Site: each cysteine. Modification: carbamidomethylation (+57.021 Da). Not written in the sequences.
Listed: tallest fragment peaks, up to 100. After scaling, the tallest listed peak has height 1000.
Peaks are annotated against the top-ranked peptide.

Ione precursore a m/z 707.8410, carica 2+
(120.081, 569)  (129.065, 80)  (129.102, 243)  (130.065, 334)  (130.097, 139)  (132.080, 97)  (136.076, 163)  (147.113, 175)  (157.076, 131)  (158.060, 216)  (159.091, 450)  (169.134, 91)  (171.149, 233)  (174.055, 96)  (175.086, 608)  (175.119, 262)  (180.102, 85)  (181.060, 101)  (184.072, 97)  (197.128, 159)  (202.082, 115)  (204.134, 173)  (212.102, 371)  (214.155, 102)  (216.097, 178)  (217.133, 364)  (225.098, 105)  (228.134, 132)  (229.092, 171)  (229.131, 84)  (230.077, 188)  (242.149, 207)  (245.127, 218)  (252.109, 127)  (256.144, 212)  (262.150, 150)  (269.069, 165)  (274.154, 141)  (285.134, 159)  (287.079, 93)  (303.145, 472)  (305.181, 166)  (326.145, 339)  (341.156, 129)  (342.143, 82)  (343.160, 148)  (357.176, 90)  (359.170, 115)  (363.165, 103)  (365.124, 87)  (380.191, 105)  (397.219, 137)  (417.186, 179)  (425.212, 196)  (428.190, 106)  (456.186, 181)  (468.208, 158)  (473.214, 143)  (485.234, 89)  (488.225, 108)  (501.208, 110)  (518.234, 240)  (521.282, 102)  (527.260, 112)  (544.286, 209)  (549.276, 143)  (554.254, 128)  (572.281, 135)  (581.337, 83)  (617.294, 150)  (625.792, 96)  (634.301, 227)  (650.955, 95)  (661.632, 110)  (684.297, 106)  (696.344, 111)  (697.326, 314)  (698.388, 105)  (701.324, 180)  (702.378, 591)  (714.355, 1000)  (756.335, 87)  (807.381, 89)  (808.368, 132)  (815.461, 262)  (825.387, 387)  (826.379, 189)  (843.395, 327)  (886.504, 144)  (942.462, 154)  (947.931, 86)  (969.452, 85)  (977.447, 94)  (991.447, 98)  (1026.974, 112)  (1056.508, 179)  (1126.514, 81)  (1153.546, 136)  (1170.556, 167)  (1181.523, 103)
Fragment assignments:
m/z 303.145: y(2)
m/z 417.186: y(3)
m/z 518.234: y(4)
m/z 617.294: y(5)
m/z 714.355: y(6)
m/z 843.395: y(7)
m/z 942.462: y(8)
m/z 1056.508: y(9)
m/z 1170.556: y(10)
m/z 634.301: y(11)++
m/z 245.127: b(2)
m/z 359.170: b(3)
m/z 473.214: b(4)
m/z 572.281: b(5)
m/z 701.324: b(6)
m/z 285.134: y(2)-H2O
m/z 501.208: y(4)-NH3
m/z 696.344: y(6)-H2O
m/z 697.326: y(6)-NH3
m/z 825.387: y(7)-H2O
m/z 826.379: y(7)-NH3
m/z 625.792: y(11)-NH3++
m/z 341.156: b(3)-H2O
m/z 342.143: b(3)-NH3
m/z 456.186: b(4)-NH3
m/z 684.297: b(6)-NH3
m/z 217.133: a(2)
m/z 544.286: a(5)
m/z 326.145: int PNN
m/z 343.160: int NVE
m/z 425.212: int PNNV
m/z 549.276: int PVTNH
m/z 554.254: int PNNVE
m/z 120.081: F immonium
Call: FPNNVEPVTNHF - 99%
Modified residues: none; Formula: C65H91N17O19; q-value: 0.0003; Protein: Importin-7 (IPO7, O95373); Position in protein: 806-817; Taxon: Homo sapiens; Peptide ends: one end was not made by the enzyme

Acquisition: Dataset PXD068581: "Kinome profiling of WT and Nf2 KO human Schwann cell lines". The sample analysed here came from Homo sapiens. Sample conditions: strain: hTERT ipn02.3 2lambda Schwann cell line; material: cultured Schwann cells; genotype: NF2 knockout; clone: NF2 knockout clone 3; medium: DMEM with 10% fetal bovine serum; extract: multiplexed kinase inhibitor bead (MIB) enrichment. Proteolysis was carried out with trypsin. Precursors were fragmented using HCD; instrument: Q Exactive HF.